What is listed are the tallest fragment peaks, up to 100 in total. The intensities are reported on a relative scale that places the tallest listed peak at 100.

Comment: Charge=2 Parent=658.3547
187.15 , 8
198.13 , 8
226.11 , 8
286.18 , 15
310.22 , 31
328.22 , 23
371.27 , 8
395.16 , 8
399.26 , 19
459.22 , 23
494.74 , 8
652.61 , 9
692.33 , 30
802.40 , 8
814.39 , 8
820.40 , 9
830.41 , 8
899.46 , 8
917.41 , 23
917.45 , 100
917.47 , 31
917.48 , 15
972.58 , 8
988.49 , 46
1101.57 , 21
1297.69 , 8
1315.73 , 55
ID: ITIAPQGPEFSR [90%]
PTMs: none; Formula: C59H94N16O18; Theoretical neutral mass: 1314.6932 Da; Error: +1.3 ppm; Precursor neutral mass: 1314.695 Da
Fragment assignments:
- 692.33: y6
- 820.40: y7
- 917.45: y8
- 459.22: y8²⁺
- 988.49: y9
- 494.74: y9²⁺
- 1101.57: y10
- 328.22: b3
- 399.26: b4
- 310.22: b3-H2O
- 187.15: a2

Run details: The enzyme used for digestion was trypsin. Run on TripleTOF 5600.